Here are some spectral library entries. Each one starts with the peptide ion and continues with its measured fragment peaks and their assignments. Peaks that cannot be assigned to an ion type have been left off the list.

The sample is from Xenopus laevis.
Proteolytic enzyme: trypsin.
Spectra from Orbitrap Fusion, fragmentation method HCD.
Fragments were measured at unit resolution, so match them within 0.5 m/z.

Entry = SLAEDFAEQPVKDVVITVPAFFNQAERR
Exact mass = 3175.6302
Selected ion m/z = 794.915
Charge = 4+
Product m/z	Height	Annotation
993.1	999	y26^3
173.0	859	a2
1093.8	712	y19^2
201.1	515	b2
926.4	432	y24^3
969.4	422	y25^3
888.1	418	y23^3
775.1	362	y13^2
931.7	269	y16^2
824.6	234	y14^2
718.5	228	y12^2
618.5	219	y10^2
839.1	189	y22^3
1222.6	117	y21^2
1045.4	99	y18^2
272.1	95	b3
668.1	91	y11^2
1157.7	89	y20^2
534.2	79	y8^2
570.1	69	y9^2
244.2	69	a3
1235.8	57	y10
331.2	53	y2
1418.8	39	y12-NH3
1430.8	31	b13
1431.7	30	b13 isotope
Confidence in the match: secure